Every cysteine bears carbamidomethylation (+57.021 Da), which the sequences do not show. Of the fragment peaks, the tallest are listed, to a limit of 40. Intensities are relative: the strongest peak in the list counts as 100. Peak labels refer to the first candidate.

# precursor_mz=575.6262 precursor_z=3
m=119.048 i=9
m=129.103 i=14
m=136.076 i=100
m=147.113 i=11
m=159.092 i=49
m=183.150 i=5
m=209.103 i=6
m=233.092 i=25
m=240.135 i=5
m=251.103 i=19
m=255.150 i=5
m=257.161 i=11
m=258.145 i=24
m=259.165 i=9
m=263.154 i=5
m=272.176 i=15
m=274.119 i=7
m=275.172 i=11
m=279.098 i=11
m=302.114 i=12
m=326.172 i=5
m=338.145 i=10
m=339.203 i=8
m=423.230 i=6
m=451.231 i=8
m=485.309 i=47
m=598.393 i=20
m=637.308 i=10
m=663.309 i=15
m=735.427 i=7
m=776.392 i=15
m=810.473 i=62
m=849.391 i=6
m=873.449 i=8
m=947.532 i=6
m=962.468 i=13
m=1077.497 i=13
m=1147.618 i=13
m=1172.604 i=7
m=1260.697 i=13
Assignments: {"147.113": "y(1) +K", "275.172": "y(2) +Q", "485.309": "y(4) +PI", "598.393": "y(5) +I", "810.473": "y(7) +PD", "947.532": "y(8) +H", "1147.618": "y(10) +EA", "1260.697": "y(11) +I", "279.098": "b(2) +YD", "129.103": "y(1)-H2O", "257.161": "y(2)-H2O", "258.145": "y(2)-NH3", "251.103": "a(2)", "209.103": "AH internal", "274.119": "DW-CO internal", "302.114": "DW internal", "326.172": "PDI internal", "338.145": "EAH internal", "339.203": "PIQ internal", "451.231": "IEAH internal", "136.076": "immonium Y", "159.092": "immonium W"}
Possible sequences: {"YDWIEAHPDIPIQK": 0.99}
PTMs: none; Elemental formula: C81H117N19O23; Calculated monoisotopic mass: 1723.8570 Da; Error: -0.1 ppm; Bonds covered: 9 of 13; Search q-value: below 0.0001; From protein: Uncharacterized protein (TPHV1_90089, A0A0B7H2J4); Residues: 216-229; Precursor neutral mass: 1723.857 Da; Order not shown by the fragments: Y1-D2, E5-A6, P8-D9, P11-I12

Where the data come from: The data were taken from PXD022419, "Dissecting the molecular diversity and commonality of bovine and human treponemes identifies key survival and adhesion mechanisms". Sample conditions: organism: Treponema phagedenis; material: cell pellet. The protease here was trypsin. MS used: Q Exactive.